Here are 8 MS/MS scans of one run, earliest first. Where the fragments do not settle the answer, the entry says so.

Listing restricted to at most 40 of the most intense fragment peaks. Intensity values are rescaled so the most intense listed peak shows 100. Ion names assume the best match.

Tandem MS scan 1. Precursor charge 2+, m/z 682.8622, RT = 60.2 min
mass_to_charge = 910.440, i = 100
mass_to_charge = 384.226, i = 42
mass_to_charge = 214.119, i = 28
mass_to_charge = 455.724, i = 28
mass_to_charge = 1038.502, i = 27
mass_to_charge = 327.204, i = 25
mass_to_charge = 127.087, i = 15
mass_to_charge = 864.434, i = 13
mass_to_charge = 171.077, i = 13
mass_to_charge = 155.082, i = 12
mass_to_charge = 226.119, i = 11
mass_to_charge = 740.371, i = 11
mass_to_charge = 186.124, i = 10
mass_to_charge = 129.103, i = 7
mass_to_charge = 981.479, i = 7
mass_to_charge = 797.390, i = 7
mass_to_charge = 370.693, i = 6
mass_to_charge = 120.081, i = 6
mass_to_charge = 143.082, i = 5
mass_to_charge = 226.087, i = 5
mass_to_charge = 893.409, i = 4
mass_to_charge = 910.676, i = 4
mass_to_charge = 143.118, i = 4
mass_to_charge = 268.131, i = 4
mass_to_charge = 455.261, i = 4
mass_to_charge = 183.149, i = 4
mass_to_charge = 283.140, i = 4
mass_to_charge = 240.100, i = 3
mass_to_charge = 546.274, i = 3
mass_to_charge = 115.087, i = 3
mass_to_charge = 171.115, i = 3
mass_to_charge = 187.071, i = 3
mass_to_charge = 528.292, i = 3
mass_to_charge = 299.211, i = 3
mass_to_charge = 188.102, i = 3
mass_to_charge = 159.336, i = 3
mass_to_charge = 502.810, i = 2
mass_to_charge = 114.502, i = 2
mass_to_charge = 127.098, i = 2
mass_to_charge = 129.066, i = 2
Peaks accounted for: nothing assigned
Top hit: none found

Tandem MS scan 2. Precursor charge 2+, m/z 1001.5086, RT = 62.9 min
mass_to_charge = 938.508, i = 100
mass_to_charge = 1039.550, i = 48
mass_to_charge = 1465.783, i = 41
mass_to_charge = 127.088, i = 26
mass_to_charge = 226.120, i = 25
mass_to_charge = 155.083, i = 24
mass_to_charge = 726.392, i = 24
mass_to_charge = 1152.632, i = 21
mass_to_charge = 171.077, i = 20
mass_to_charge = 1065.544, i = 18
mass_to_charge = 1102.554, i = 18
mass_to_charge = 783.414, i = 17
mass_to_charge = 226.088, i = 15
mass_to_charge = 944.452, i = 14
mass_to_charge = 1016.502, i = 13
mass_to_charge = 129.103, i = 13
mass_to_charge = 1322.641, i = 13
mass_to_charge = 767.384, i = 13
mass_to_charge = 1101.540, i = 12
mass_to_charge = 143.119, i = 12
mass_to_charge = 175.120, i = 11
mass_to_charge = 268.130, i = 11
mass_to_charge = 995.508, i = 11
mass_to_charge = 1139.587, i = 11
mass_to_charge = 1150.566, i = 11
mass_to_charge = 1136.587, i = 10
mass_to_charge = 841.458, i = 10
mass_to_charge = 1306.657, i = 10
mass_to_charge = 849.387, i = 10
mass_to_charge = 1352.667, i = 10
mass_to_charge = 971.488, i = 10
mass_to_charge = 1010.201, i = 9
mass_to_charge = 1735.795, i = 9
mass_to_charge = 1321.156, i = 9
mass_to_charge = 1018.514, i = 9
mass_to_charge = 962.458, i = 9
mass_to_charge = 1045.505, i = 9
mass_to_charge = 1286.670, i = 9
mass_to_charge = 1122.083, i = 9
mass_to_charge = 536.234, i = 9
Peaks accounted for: 175.120 -> y1+; 536.234 -> b5+; 726.392 -> y6-H2O+; 841.458 -> y7+; 938.508 -> y8+; 944.452 -> b9-H2O+; 962.458 -> b9+; 1039.550 -> y9+; 1152.632 -> y10+; 1352.667 -> b13-H2O+; 1465.783 -> y13+
Top hit: YGISDPSEITPPIQAQER selected as M+1
How sure: 90%
Molecular formula: C87H137N23O31
Share of listed intensity explained: 43%

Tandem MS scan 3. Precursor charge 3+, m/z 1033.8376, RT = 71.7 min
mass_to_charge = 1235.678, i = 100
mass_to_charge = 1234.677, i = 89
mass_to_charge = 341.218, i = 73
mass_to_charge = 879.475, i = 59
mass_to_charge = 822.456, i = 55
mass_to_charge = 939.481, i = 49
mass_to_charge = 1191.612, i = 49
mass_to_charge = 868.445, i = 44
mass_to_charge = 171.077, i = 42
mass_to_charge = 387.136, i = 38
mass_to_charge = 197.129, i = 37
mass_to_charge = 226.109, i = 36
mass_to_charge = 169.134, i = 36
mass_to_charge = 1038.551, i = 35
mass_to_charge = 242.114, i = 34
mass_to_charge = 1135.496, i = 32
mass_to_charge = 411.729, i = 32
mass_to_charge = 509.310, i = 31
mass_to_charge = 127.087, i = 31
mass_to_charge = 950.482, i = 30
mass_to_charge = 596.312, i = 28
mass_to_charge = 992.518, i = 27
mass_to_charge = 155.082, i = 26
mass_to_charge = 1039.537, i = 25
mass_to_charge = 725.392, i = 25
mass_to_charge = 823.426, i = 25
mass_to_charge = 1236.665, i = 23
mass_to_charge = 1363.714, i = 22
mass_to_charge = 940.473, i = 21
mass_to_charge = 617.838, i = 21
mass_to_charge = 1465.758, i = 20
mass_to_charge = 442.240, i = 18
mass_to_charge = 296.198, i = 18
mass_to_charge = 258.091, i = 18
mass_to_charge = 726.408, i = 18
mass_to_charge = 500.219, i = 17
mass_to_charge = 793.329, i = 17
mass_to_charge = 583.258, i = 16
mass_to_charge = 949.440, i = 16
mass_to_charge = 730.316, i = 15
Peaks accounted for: 296.198 -> internal PVV; 341.218 -> y3+; 387.136 -> internal EPC[Carbamidomethyl]; 500.219 -> internal PC[Carbamidomethyl]EL; 509.310 -> y5+; 617.838 -> y12++; 793.329 -> b7+; 868.445 -> y8+; 939.481 -> y9+; 949.440 -> b9+; 1038.551 -> y10+; 1135.496 -> b11+; 1234.677 -> y12+; 1235.678 -> y12+ iso1; 1363.714 -> y13+
Top hit: VSAENEYGVGEPC[Carbamidomethyl]ELTEPVVATEEPAPPK selected as M+1
How sure: 90%
Molecular formula: C134H208N32O50S
Share of listed intensity explained: 45%

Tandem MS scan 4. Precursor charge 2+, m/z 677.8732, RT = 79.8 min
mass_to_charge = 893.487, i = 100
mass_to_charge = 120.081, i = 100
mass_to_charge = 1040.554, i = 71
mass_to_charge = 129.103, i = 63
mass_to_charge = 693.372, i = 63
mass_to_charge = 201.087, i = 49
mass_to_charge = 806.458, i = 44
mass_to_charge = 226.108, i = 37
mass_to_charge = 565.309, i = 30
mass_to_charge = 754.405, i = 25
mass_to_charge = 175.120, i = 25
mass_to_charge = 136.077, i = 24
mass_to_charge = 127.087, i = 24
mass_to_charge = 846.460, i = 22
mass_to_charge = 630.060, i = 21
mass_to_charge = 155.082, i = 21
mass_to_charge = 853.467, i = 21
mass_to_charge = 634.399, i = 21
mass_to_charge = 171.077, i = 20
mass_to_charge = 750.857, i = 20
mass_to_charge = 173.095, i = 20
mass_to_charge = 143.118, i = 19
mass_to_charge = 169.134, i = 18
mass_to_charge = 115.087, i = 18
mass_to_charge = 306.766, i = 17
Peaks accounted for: 120.081 -> imm. F; 136.077 -> imm. Y; 173.095 -> a2+; 175.120 -> y1+; 201.087 -> b2+; 565.309 -> y4+; 693.372 -> y5+; 806.458 -> y6+; 893.487 -> y7+; 1040.554 -> y8+
Top hit: EAIFSIQYNIR selected as M+1
How sure: 90%
Molecular formula: C62H96N16O18
Share of listed intensity explained: 59%

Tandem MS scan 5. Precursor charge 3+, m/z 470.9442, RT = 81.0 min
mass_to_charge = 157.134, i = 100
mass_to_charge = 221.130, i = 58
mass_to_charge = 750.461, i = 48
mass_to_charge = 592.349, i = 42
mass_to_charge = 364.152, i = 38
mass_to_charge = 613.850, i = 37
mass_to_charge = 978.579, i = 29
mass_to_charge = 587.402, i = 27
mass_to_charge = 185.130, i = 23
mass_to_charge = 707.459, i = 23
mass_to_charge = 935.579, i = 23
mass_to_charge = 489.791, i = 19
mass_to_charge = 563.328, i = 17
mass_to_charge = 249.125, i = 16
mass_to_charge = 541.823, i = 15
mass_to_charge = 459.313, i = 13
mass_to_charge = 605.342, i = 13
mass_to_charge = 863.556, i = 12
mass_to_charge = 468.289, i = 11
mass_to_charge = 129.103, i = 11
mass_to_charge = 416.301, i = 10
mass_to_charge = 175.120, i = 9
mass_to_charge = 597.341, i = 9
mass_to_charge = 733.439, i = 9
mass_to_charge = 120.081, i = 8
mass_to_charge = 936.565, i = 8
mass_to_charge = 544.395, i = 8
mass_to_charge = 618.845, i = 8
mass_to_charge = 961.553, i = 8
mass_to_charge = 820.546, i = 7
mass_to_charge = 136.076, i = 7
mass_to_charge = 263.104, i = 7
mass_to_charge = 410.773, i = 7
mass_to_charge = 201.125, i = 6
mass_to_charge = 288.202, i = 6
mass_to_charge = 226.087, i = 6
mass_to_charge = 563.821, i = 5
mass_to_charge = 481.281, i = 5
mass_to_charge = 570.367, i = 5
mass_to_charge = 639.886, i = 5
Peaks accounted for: 120.081 -> imm. F; 136.076 -> imm. Y; 157.134 -> a2+; 175.120 -> y1+; 185.130 -> b2+; 221.130 -> internal TF-CO; 249.125 -> internal TF; 263.104 -> internal FD; 288.202 -> y2+; 364.152 -> internal TFD; 416.301 -> y3+; 481.281 -> y7-NH3++; 489.791 -> y7++; 563.328 -> y8++; 570.367 -> y4-NH3+; 587.402 -> y4+; 605.342 -> y9-NH3++; 613.850 -> y9++; 733.439 -> y5-NH3+; 750.461 -> y5+; 863.556 -> y6+; 961.553 -> y7-NH3+; 978.579 -> y7+
Top hit: ALTFDIYK[Carbamyl]KLR
How sure: 55%
Alternative assignments: ALTFDIYKK[Carbamyl]LR (prob. 30%)
The peaks do not settle the modification site.

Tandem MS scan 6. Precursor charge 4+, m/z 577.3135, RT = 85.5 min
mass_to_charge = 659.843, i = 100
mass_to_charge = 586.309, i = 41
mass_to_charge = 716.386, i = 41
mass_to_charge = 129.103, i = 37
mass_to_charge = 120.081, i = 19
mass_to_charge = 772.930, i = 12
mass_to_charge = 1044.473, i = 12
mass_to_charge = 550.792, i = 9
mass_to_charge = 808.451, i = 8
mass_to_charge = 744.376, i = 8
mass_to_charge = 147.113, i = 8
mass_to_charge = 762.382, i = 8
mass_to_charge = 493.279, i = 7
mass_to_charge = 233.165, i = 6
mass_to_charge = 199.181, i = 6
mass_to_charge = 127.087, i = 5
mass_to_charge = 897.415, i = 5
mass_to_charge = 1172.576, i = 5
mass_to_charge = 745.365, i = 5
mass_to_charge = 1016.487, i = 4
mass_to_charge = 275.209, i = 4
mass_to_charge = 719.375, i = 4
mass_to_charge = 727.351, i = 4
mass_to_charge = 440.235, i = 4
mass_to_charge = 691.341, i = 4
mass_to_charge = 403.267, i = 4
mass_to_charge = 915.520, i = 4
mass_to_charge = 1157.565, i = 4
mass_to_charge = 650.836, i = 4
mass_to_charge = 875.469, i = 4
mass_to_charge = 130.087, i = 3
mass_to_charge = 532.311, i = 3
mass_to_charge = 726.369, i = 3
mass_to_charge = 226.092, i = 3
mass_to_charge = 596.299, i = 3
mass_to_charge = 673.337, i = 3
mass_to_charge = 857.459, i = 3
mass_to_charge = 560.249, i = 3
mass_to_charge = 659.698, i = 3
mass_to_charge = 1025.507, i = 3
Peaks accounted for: 120.081 -> imm. F; 129.103 -> y1-H2O+; 130.087 -> y1-NH3+; 147.113 -> y1+; 275.209 -> y2+; 403.267 -> y4+; 440.235 -> y12+++; 493.279 -> y9++; 532.311 -> y5+; 550.792 -> y10++; 560.249 -> b5-H2O+; 586.309 -> y11++; 650.836 -> y12-H2O++; 659.843 -> y12++; 673.337 -> b6-H2O+; 691.341 -> b6+; 716.386 -> y13++; 744.376 -> b7-H2O+; 745.365 -> b7-NH3+; 762.382 -> b7+; 772.930 -> y14++; 808.451 -> y15++; 857.459 -> b8-H2O+; 875.469 -> b8+; 915.520 -> y17++
Top hit: [Carbamyl]-SSMKTLALLFADRPAEEGAKK
How sure: 50%
Alternative assignments: SSMK[Carbamyl]TLALLFADRPAEEGAKK (prob. 30%)
The peaks do not settle the modification site.

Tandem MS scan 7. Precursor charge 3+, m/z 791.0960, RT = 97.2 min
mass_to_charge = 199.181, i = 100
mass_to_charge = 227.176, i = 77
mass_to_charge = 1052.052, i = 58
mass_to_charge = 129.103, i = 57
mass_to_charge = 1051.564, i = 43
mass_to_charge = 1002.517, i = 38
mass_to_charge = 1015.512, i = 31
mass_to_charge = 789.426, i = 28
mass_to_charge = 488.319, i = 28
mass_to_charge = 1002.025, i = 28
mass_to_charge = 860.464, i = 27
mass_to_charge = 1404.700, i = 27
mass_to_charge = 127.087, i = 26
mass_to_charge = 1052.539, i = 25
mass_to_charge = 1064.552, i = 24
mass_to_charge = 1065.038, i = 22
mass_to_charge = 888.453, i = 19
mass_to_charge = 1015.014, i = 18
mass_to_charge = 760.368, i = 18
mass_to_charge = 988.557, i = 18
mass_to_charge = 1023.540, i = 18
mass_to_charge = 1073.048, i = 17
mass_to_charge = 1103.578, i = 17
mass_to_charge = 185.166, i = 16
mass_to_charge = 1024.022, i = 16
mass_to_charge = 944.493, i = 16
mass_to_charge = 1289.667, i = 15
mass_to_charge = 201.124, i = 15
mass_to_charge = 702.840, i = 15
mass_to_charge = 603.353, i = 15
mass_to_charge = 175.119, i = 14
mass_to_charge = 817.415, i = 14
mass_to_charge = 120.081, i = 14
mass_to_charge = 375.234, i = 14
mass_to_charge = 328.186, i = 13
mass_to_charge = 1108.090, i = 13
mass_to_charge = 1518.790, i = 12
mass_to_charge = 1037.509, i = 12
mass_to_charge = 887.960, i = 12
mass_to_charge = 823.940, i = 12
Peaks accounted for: nothing assigned
Top hit: none found

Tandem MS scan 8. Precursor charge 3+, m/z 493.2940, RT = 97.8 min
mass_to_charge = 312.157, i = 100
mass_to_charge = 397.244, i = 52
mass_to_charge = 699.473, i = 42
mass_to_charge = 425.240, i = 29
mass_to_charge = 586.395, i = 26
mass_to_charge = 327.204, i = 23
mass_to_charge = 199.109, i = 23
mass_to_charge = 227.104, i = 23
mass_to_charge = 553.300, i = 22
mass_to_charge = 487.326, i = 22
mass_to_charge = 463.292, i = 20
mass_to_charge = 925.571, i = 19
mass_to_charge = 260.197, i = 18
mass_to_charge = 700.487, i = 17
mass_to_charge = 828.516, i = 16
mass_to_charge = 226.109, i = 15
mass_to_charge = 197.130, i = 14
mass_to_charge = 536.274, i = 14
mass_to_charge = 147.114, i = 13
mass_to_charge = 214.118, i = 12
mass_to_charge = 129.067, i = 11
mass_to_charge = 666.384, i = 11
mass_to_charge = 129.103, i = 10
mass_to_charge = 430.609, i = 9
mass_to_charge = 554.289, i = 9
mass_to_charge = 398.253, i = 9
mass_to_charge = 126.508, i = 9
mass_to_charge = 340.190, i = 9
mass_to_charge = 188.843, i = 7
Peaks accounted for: 129.103 -> y1-H2O+; 147.114 -> y1+; 197.130 -> b2+; 199.109 -> internal PE-CO; 214.118 -> internal VN; 227.104 -> internal PE; 260.197 -> y2+; 312.157 -> b3+; 327.204 -> internal IVN; 340.190 -> internal PEI; 397.244 -> a4+; 425.240 -> b4+; 463.292 -> y8++; 487.326 -> y4+; 536.274 -> b5-NH3+; 553.300 -> b5+; 586.395 -> y5+; 666.384 -> internal PEIVNL; 699.473 -> y6+; 828.516 -> y7+; 925.571 -> y8+
Top hit: [Delta:H(2)C(2)]-IGDIQPEIVNLLK
How sure: 85%
Share of listed intensity explained: 86%

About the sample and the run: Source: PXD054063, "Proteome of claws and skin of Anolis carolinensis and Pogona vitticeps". The study's record names Anolis carolinensis and Pogona vitticeps. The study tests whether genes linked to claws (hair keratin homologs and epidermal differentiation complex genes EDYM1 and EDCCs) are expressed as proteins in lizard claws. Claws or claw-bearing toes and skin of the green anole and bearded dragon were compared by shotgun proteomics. Conditions of this sample: material: back skin. Proteins were cut into peptides with trypsin. Tandem mass spectra were obtained on Orbitrap Exploris 480 by means of HCD fragmentation.